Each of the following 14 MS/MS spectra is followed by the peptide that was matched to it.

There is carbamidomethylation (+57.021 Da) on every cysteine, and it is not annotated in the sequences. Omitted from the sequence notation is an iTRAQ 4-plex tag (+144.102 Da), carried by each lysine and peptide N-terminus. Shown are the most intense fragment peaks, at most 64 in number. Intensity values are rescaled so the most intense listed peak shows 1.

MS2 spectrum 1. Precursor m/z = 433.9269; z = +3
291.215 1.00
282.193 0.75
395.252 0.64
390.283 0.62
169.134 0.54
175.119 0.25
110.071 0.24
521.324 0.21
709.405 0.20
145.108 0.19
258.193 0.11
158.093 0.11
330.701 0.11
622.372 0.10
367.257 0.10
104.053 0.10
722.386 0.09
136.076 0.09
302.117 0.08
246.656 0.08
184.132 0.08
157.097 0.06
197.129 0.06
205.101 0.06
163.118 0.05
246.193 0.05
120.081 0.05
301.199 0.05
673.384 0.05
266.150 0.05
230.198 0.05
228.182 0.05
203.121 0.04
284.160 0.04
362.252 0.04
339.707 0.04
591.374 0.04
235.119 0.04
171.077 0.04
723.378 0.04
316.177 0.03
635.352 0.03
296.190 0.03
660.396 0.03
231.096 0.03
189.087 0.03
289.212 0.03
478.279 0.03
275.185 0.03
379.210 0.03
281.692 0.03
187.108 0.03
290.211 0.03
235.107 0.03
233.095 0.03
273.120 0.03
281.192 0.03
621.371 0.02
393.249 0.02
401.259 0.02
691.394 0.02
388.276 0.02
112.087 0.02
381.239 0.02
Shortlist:
1. IHPVSTMVK, 99%
Modified residues: only the fixed ones | Intensity explained: 66% | Organism: Mus musculus | Neutral mass: 1298.759 Da
Matched peaks:
M immonium 104.053
H immonium 110.071
tag ion 145.108
internal PV-CO 169.134
internal ST-H2O 171.077
internal VS 187.108
internal ST 189.087
internal PV 197.129
internal TM-CO 205.101
a1 230.198
internal TM 233.095
internal HP 235.119
b3++ 246.656
b1 258.193
internal PVS-H2O 266.150
internal PVS 284.160
y1 291.215
b4++ 296.190
b5-H2O++ 330.701
b5++ 339.707
a2 367.257
y2 390.283
b2 395.252
y3 521.324
b4 591.374
y4 622.372
b5-H2O 660.396
y5-H2O 691.394
y5 709.405

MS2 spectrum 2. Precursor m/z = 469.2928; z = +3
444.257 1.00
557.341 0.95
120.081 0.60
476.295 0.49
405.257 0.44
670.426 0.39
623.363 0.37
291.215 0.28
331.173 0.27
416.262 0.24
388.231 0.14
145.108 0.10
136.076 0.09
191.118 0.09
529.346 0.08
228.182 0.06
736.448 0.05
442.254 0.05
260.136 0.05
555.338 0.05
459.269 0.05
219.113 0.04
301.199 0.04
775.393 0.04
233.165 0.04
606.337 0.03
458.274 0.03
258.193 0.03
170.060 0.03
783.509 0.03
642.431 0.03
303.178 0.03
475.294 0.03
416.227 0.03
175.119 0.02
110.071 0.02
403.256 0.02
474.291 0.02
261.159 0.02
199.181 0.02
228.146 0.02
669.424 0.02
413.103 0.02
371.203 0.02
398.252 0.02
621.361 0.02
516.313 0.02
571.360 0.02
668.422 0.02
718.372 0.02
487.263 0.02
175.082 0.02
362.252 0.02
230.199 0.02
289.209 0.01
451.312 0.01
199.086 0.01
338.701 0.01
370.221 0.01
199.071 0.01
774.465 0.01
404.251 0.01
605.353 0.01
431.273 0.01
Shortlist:
1. DAIILIFANK, 95%
Modified residues: only the fixed ones | Intensity explained: 86% | Neutral mass: 1404.857 Da
Matched peaks:
F immonium 120.081
tag ion 145.108
internal FA-CO 191.118
internal FA 219.113
internal IF-CO 233.165
b1 260.136
internal IF 261.159
y1 291.215
a2 303.178
b2 331.173
y2-NH3 388.231
y2 405.257
a3 416.262
b3 444.257
y3-NH3 459.269
y3 476.295
a4 529.346
b4 557.341
y4-H2O 605.353
y4-NH3 606.337
y4 623.363
a5 642.431
b5 670.426
y5 736.448
b6 783.509

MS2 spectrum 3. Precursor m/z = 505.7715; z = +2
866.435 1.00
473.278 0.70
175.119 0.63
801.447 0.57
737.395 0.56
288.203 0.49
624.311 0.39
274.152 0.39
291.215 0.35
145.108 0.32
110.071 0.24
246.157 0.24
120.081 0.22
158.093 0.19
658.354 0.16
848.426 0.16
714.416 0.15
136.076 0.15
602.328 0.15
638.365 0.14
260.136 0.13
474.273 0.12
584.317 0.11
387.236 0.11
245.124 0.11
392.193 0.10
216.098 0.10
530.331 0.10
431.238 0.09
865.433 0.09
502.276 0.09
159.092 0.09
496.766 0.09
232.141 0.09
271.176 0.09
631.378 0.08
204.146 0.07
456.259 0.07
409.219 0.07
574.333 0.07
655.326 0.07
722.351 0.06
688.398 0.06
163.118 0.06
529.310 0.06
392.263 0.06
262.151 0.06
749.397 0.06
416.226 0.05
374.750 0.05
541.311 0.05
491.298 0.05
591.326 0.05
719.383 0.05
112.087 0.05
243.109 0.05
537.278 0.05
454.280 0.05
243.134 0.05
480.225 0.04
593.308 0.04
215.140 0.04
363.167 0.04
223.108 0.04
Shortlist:
1. EISQFSR, 99%
Modified residues: only the fixed ones | Intensity explained: 42% | Organism: Mus musculus | Neutral mass: 1009.528 Da
Matched peaks:
R-NH3 immonium 112.087
F immonium 120.081
tag ion 145.108
y1-NH3 158.093
y1 175.119
y2-NH3 245.124
a1 246.157
y4-H2O++ 260.136
y2 262.151
b1 274.152
internal SQF 363.167
b2 387.236
y3-NH3 392.193
y3 409.219
b3-H2O 456.259
b3 474.273
parent-H2O++ 496.766
y4 537.278
a4 574.333
b4-H2O 584.317
b4 602.328
y5 624.311
y6-H2O 719.383
y6 737.395
b5 749.397

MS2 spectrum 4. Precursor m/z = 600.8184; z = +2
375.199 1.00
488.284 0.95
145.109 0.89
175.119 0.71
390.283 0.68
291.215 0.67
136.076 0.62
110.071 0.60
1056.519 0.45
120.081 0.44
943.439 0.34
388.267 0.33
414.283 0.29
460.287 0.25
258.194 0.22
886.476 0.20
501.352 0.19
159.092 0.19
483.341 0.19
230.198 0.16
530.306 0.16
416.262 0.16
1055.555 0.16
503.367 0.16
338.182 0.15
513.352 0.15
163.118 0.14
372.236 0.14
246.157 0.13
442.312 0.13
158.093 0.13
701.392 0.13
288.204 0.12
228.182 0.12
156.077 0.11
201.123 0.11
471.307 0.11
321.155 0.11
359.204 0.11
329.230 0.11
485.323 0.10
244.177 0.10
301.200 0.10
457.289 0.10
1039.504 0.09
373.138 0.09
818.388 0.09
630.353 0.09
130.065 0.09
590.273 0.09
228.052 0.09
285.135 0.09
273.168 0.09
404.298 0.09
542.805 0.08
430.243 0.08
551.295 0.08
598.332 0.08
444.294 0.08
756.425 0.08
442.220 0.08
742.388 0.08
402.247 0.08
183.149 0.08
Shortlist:
1. LSSYFHFR, 90%
Modified residues: only the fixed ones | Intensity explained: 30% | Organism: Mus musculus | Neutral mass: 1199.622 Da
Matched peaks:
H immonium 110.071
F immonium 120.081
Y immonium 136.076
tag ion 145.109
y1-NH3 158.093
y1 175.119
a1 230.198
b1 258.194
y3-NH3 442.220
b5 742.388
y7 943.439

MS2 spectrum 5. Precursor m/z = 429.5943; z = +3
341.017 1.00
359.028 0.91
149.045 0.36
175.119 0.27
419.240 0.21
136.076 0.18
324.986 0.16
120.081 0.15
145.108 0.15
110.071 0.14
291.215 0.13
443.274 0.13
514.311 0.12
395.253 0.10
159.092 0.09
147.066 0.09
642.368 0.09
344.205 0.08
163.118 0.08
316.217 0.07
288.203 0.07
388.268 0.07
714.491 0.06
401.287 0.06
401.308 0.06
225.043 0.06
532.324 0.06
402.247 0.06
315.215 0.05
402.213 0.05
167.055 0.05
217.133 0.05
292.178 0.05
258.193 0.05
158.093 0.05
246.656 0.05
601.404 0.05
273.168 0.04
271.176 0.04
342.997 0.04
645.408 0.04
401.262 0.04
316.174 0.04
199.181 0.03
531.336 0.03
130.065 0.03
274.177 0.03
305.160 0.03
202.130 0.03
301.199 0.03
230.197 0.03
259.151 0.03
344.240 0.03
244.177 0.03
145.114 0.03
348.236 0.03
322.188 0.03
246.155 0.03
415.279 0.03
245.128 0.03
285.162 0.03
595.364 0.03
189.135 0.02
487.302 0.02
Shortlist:
1. QAVAQILPFR, 99%
Modified residues: only the fixed ones | Intensity explained: 24% | Organism: Mus musculus | Neutral mass: 1285.761 Da
Matched peaks:
F immonium 120.081
tag ion 145.108
y1-NH3 158.093
y1 175.119
b1 273.168
y2-NH3 305.160
y2 322.188
b2 344.205
y3-NH3 402.213
a3 415.279
y3 419.240
b3 443.274
b4 514.311
y4 532.324
b5 642.368
y5 645.408

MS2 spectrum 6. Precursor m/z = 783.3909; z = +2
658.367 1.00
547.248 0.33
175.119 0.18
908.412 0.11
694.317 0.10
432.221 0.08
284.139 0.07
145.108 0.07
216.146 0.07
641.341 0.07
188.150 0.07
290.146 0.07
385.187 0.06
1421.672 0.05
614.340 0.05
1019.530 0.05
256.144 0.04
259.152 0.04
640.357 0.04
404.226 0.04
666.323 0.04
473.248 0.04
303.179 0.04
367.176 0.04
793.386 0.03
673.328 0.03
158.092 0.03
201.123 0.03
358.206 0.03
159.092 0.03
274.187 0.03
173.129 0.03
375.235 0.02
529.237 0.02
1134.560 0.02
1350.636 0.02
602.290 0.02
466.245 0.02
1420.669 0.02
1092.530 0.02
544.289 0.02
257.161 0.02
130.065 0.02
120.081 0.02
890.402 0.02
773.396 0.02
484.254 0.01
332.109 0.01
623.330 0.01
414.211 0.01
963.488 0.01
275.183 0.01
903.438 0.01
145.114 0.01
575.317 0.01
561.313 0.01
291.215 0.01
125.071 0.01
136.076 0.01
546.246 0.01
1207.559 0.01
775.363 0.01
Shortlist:
1. ASEDFVDPWTVR, 99%
Modified residues: only the fixed ones | Intensity explained: 85% | Organism: Mus musculus | Neutral mass: 1564.767 Da
Matched peaks:
F immonium 120.081
tag ion 145.108
y1-NH3 158.092
W immonium 159.092
internal TV-CO 173.129
y1 175.119
a1 188.150
internal TV 201.123
b1 216.146
internal PW-CO 256.144
y2-NH3 257.161
y2 274.187
a2 275.183
internal PW 284.139
b2 303.179
internal SED 332.109
y3-NH3 358.206
internal PWT-H2O 367.176
y3 375.235
internal PWT 385.187
a3 404.226
b3-H2O 414.211
b3 432.221
internal PWTV 484.254
b4-H2O 529.237
y4-NH3 544.289
b4 547.248
y4 561.313
y5-H2O 640.357
y5-NH3 641.341
y5 658.367
a5 666.323
b5 694.317
y6 773.396
b6 793.386
b7-H2O 890.402
b7 908.412
y8 1019.530
y9 1134.560
y11 1350.636

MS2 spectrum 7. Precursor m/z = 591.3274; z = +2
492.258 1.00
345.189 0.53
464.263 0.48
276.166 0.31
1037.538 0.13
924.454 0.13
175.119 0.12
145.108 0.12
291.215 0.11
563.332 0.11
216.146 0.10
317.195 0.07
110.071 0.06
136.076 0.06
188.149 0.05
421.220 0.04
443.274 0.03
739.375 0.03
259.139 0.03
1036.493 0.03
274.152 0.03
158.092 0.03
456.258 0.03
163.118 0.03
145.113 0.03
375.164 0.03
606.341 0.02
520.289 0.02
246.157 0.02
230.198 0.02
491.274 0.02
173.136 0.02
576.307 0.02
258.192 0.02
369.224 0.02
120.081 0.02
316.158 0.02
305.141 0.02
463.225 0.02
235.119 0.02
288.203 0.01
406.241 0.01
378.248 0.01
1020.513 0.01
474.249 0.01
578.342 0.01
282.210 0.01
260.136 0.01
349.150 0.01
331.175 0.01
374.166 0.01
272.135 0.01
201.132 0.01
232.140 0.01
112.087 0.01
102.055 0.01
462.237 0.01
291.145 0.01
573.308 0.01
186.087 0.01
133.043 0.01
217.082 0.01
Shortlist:
1. IGQYLSSNR, 90%
Modified residues: only the fixed ones | Intensity explained: 15% | Organism: Mus musculus | Neutral mass: 1180.640 Da
Matched peaks:
R-NH3 immonium 112.087
Y immonium 136.076
tag ion 145.108
y1-NH3 158.092
y1 175.119
a1 230.198
b1 258.192
y2-NH3 272.135
b3 443.274
y4 463.225
y5 576.307
a4 578.342
b4 606.341
y6 739.375
y8 924.454

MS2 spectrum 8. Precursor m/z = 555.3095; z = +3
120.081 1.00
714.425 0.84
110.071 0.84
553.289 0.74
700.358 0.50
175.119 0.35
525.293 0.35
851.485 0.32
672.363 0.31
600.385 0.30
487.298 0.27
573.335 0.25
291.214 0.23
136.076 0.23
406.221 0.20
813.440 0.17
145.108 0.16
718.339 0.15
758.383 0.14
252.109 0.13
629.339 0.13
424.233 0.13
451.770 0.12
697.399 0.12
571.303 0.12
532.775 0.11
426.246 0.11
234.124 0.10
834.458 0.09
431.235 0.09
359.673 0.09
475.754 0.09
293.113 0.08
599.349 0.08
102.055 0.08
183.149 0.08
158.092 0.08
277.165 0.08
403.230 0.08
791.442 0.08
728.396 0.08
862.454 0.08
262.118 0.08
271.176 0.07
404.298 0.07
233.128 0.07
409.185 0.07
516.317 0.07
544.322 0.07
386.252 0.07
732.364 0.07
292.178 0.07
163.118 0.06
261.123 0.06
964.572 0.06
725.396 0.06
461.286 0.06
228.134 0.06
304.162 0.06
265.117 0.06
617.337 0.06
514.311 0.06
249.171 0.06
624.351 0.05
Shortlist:
1. FNFFIHNLAQLR, 99%
Modified residues: only the fixed ones | Intensity explained: 69% | Organism: Mus musculus | Neutral mass: 1662.907 Da
Matched peaks:
H immonium 110.071
F immonium 120.081
tag ion 145.108
y1-NH3 158.092
y1 175.119
internal NL 228.134
internal NF-CO 234.124
internal HN 252.109
internal NF 262.118
y2-NH3 271.176
b1 292.178
b2 406.221
internal NFF 409.185
y7++ 426.246
b6++ 475.754
y4 487.298
a3 525.293
b7++ 532.775
b3 553.289
y5 600.385
a4 672.363
y6-NH3 697.399
b4 700.358
y6 714.425
b5 813.440
y7-NH3 834.458
y7 851.485
y8 964.572

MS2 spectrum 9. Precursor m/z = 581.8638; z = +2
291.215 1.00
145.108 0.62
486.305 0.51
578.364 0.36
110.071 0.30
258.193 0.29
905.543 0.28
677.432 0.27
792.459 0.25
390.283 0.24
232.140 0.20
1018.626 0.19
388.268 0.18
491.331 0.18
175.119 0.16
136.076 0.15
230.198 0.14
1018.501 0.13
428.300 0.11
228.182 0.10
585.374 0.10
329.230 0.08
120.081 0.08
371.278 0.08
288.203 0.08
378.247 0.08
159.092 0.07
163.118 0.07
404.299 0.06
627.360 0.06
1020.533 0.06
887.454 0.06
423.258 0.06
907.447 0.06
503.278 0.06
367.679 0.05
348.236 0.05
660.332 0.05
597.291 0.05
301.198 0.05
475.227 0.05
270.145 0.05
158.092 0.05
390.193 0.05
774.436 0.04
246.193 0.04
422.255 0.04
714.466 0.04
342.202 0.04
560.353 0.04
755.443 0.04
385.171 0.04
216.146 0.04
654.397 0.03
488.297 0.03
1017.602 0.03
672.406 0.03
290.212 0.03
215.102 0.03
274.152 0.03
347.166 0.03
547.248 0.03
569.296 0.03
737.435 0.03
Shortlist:
1. IIDVSTVK, 90%
Modified residues: only the fixed ones | Intensity explained: 57% | Organism: Mus musculus | Neutral mass: 1161.713 Da
Matched peaks:
tag ion 145.108
internal DV 215.102
a1 230.198
b1 258.193
y1 291.215
b2 371.278
y2 390.283
b3 486.305
y3 491.331
y4-H2O 560.353
y4 578.364
b4 585.374
b5-H2O 654.397
b5 672.406
y5 677.432
b6-H2O 755.443
y6 792.459
y7 905.543

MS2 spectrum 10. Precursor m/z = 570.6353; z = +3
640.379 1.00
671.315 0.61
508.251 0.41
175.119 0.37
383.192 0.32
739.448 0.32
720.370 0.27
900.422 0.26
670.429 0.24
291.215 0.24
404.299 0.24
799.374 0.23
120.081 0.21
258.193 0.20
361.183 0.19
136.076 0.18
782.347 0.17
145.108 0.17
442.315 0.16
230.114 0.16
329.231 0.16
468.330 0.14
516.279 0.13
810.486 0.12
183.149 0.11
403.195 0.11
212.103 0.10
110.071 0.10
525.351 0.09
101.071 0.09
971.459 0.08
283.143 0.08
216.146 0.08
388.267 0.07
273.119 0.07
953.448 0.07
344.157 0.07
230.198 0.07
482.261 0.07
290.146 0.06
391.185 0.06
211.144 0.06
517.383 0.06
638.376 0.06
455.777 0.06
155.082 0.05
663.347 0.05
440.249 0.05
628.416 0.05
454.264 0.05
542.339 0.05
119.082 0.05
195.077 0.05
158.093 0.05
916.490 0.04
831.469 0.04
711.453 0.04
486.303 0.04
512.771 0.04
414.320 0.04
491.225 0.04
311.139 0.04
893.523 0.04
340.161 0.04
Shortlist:
1. LPIGDVATQYFADR, 99%
Modified residues: only the fixed ones | Intensity explained: 71% | Organism: Mus musculus | Neutral mass: 1708.884 Da
Matched peaks:
Q immonium 101.071
F immonium 120.081
Y immonium 136.076
tag ion 145.108
y1-NH3 158.093
y1 175.119
internal PI-CO 183.149
internal PI 211.144
internal TQ-H2O 212.103
internal TQ 230.114
a1 230.198
b1 258.193
y2-NH3 273.119
internal YF-CO 283.143
y2 290.146
internal YF 311.139
y3-NH3 344.157
y3 361.183
internal PIGD 383.192
y6-H2O++ 391.185
b3 468.330
internal PIGDV 482.261
y4-NH3 491.225
y4 508.251
b4 525.351
b5 640.379
y5 671.315
a6 711.453
b6 739.448
y6-NH3 782.347
y6 799.374
b7 810.486
b8-H2O 893.523
y7 900.422
y8-H2O 953.448
y8 971.459

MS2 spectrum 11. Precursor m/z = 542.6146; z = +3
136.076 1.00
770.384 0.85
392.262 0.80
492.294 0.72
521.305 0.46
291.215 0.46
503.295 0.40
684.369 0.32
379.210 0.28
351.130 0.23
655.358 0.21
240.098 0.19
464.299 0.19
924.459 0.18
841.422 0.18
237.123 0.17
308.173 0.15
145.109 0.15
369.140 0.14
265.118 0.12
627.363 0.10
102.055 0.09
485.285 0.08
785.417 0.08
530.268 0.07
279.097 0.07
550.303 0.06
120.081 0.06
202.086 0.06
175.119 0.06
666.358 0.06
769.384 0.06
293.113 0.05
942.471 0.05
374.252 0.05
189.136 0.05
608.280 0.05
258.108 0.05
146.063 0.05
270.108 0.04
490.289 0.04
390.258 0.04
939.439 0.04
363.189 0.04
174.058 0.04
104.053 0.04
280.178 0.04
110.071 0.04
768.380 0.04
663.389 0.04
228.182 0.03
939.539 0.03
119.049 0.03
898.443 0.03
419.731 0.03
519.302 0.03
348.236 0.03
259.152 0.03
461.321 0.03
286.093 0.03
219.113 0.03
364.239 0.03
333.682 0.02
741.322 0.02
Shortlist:
1. YALYDATYETK, 99%
Modified residues: only the fixed ones | Intensity explained: 79% | Neutral mass: 1624.822 Da
Matched peaks:
E immonium 102.055
Y immonium 136.076
tag ion 145.109
internal TY-CO 237.123
internal TY 265.118
internal YD 279.097
a1 280.178
y1 291.215
internal YE 293.113
b1 308.173
y4-H2O++ 333.682
y2-H2O 374.252
b2 379.210
y2 392.262
a3 464.299
b3 492.294
y3-H2O 503.295
y3 521.305
a4 627.363
b4 655.358
y4-H2O 666.358
y4 684.369
b5 770.384
y5 785.417
b6 841.422
b7-H2O 924.459
b7 942.471

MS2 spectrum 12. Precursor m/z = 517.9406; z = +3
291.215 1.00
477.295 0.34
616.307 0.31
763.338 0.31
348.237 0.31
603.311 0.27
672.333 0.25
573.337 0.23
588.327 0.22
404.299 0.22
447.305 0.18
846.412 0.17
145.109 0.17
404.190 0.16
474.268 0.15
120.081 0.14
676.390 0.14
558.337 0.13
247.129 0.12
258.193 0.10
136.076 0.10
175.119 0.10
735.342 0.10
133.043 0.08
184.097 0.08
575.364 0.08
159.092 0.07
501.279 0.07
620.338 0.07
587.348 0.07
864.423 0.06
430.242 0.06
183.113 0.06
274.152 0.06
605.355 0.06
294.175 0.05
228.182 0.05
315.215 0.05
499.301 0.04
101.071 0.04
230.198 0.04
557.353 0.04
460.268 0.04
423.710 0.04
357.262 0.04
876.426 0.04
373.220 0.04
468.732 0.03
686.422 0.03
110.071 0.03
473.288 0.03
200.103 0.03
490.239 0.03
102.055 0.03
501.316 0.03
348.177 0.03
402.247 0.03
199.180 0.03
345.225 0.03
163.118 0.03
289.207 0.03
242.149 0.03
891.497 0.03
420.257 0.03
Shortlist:
1. ISEECIAQWK, 99%
Modified residues: only the fixed ones | Intensity explained: 46% | Organism: Mus musculus | Neutral mass: 1550.800 Da
Matched peaks:
Q immonium 101.071
E immonium 102.055
C(cam) immonium 133.043
tag ion 145.109
W immonium 159.092
a1 230.198
b1 258.193
y1 291.215
b2 345.225
y2-NH3 460.268
b3 474.268
y2 477.295
y3-NH3 588.327
b4 603.311
y3 605.355
y4 676.390
a5 735.342
b5 763.338
b6 876.426

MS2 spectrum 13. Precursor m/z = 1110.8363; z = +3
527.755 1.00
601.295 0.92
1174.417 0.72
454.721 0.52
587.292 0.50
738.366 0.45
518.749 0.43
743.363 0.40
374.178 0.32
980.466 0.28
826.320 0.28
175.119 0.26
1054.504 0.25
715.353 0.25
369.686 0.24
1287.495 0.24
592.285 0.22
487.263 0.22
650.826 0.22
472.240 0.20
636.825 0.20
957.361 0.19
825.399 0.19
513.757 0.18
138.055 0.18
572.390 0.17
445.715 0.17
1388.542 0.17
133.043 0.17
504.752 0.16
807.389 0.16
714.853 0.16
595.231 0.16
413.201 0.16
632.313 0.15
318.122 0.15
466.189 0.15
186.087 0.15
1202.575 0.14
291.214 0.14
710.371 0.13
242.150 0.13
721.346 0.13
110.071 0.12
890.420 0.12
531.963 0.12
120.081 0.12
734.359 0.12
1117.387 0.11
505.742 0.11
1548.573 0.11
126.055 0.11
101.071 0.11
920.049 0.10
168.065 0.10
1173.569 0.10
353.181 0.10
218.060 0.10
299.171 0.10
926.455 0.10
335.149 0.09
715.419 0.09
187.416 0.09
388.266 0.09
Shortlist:
1. NDLNHSTQFVQGLALCTLGCMGSSEMCR, 99%
Modified residues: only the fixed ones | Intensity explained: 67% | Organism: Mus musculus | Neutral mass: 3329.487 Da
Matched peaks:
Q immonium 101.071
H immonium 110.071
F immonium 120.081
C(cam) immonium 133.043
y1 175.119
internal QG 186.087
internal GC 218.060
internal GLA 242.150
internal QGL 299.171
y2-NH3 318.122
y2 335.149
b5++ 369.686
b2 374.178
b6++ 413.201
b7-H2O++ 454.721
y3 466.189
b3 487.263
b8-H2O++ 518.749
b8++ 527.755
b9-H2O++ 592.285
y4 595.231
b10++ 650.826
a5 710.371
b11++ 714.853
b11++ isotope 715.353
b5-NH3 721.346
b12-H2O++ 734.359
b5 738.366
b12++ 743.363
b6-H2O 807.389
b6 825.399
y7 826.320
b7 926.455
y8 957.361
b8 1054.504
y9 1117.387
y10 1174.417
y11 1287.495
y12 1388.542
y13 1548.573

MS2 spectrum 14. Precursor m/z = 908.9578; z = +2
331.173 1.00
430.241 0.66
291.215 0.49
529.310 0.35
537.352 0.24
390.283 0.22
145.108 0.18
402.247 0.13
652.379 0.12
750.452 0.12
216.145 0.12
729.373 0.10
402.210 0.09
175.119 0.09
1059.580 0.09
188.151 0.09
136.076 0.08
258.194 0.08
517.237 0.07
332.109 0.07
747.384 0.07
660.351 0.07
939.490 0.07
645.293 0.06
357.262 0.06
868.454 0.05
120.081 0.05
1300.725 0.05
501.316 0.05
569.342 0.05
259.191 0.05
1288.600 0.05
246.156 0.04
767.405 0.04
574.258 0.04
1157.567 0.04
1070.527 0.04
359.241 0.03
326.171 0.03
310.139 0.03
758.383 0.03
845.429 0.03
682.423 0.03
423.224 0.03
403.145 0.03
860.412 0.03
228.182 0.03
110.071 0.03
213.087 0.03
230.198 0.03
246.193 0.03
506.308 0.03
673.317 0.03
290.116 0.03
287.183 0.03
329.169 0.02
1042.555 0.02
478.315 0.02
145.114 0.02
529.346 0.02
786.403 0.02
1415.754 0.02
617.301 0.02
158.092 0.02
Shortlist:
1. ADVVMSMATDDFVK, 99%
Modified residues: only the fixed ones | Intensity explained: 73% | Organism: Mus musculus | Neutral mass: 1815.901 Da
Matched peaks:
F immonium 120.081
tag ion 145.108
a1 188.151
b1 216.145
internal SMA 290.116
y1 291.215
b2 331.173
internal TDD 332.109
y2 390.283
a3 402.247
internal ATDD 403.145
b3 430.241
a4 501.316
b4 529.310
y3 537.352
y4 652.379
b5 660.351
b6-H2O 729.373
b6 747.384
y5 767.405
b7-H2O 860.412
y6 868.454
y7 939.490
y8 1070.527
y9 1157.567
y10 1288.600

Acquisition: Sample organism: Mus musculus. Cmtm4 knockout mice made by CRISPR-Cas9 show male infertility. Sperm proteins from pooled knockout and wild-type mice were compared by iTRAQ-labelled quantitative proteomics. Conditions of this sample: material: sperm; itraq mix: Cmtm4 knockout and wild type. The enzyme used for digestion was trypsin. The instrument used was Q Exactive.